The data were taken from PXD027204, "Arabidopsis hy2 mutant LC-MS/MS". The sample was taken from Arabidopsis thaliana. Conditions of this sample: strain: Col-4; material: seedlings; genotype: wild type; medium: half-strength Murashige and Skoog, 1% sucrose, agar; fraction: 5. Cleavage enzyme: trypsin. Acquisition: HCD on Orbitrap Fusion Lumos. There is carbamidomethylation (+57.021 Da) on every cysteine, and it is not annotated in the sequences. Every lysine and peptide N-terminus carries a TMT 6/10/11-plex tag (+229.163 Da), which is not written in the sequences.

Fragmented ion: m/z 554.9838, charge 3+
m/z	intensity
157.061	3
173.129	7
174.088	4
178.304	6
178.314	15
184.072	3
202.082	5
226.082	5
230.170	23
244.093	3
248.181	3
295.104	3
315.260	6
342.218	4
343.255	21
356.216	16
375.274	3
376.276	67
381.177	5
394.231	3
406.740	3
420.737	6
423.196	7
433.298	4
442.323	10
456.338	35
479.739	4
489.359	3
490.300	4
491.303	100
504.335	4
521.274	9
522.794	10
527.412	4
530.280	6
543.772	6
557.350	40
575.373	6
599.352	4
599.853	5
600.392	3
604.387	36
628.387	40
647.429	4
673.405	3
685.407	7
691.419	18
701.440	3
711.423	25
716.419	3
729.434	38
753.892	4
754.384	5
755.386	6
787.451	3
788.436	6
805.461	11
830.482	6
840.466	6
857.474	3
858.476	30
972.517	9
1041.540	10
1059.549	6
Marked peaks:
- int NS-CO, 174.088
- int NS-H2O, 184.072
- int NS, 202.082
- int EN-H2O, 226.082
- tag ion, 230.170
- int EN, 244.093
- a1+, 315.260
- b1+, 343.255
- y1+, 376.276
- y5-H2O++, 394.231
- b2+, 442.323
- y2+, 491.303
- b3+, 557.350
- a4+, 600.392
- y3+, 604.387
- b4+, 628.387
- y4-H2O+, 673.405
- y4+, 691.419
- a5+, 701.440
- b5-H2O+, 711.423
- b5+, 729.434
- y5-H2O+, 787.451
- y5-NH3+, 788.436
- y5+, 805.461
- a6+, 830.482
- b6-H2O+, 840.466
- b6+, 858.476
- b7+, 972.517
- b8-H2O+, 1041.540
- b8+, 1059.549
Proposed peptide: IVDATENSLDK, high
PTMs: only the fixed ones
Calculated monoisotopic mass: 1661.9242 Da
Precursor mass error: +3.2 ppm
Bond coverage: 10 of 10
Observed mass: 1661.930 Da
Order not shown by the fragments: none